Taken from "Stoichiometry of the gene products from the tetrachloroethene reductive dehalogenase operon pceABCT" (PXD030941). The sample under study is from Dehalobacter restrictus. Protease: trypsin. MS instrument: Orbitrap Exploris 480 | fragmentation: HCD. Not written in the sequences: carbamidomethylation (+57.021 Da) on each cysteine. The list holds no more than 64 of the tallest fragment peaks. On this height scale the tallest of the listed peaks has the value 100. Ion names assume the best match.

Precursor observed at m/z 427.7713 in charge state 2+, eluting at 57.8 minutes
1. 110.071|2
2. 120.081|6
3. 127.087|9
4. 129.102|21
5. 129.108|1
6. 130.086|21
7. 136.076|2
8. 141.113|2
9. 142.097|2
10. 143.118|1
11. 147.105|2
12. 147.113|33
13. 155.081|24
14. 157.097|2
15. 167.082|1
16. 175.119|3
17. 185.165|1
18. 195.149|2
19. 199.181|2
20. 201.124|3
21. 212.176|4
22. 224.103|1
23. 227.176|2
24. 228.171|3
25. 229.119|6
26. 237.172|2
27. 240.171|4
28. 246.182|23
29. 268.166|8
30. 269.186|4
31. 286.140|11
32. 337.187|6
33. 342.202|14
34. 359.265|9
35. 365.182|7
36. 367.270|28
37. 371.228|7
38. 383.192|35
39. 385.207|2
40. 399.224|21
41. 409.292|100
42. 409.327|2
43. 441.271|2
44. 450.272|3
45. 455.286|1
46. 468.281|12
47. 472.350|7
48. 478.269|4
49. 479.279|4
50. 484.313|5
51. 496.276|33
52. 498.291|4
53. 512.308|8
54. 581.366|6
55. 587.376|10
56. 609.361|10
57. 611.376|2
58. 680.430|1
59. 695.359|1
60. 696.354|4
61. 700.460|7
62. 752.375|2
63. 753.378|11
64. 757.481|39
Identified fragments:
147.113 → y1 +K
246.182 → y2 +V
359.265 → y3 +I
472.350 → y4 +I
587.376 → y5 +D
700.460 → y6 +I
757.481 → y7 +G
155.081 → b2 +PG
268.166 → b3 +I
383.192 → b4 +D
496.276 → b5 +I
609.361 → b6 +I
129.102 → y1-H2O
130.086 → y1-NH3
228.171 → y2-H2O
365.182 → b4-H2O
478.269 → b5-H2O
127.087 → a2
240.171 → a3
468.281 → a5
581.366 → a6
199.181 → internal II-CO
201.124 → internal ID-CO
227.176 → internal II
229.119 → internal ID
286.140 → internal GID
342.202 → internal IDI
399.224 → internal GIDI
441.271 → internal DIIV
455.286 → internal IDII
Best match: PGIDIIVK
Match confidence: 90%
Also possible: -
Modifications: none
Elemental formula: C40H71N9O11
Calculated mass: 853.5273 Da
Error: +0.9 ppm
Bonds covered: 7 of 7
Observed mass: 853.528 Da
Residues the ladder does not order: none